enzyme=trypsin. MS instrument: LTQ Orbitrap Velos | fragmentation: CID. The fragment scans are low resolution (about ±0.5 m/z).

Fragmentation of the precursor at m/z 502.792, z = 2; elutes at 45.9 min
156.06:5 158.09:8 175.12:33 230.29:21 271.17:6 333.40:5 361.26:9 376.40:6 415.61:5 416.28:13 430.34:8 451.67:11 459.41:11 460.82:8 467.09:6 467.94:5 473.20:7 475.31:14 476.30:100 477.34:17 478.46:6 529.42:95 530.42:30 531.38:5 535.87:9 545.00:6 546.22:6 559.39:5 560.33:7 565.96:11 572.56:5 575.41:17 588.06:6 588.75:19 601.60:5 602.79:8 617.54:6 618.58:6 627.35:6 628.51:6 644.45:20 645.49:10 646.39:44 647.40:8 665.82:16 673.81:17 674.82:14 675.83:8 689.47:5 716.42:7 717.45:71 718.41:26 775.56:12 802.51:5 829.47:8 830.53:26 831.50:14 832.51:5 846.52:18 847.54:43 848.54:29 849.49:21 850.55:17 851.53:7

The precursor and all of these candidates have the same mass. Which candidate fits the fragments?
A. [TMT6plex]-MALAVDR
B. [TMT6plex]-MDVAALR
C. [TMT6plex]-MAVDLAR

Best fit: B
Count of matched b and y ions: 6 for A, 10 for B and 6 for C.

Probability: 99%
Fragment annotation:
* 175.12 = y1
* 430.34 = y4
* 529.42 = y5
* 644.45 = y6
* 361.26 = b1
* 476.30 = b2
* 575.41 = b3
* 646.39 = b4
* 717.45 = b5
* 830.53 = b6
* 158.09 = y1-NH3
* 271.17 = y2-NH3
* 627.35 = y6-NH3
* 333.40 = a1
* 689.47 = a5
* 802.51 = a6
* 477.34 = b2 13C
* 530.42 = y5 13C
* 645.49 = y6 13C
* 647.40 = b4 13C
* 718.41 = b5 13C
* 831.50 = b6 13C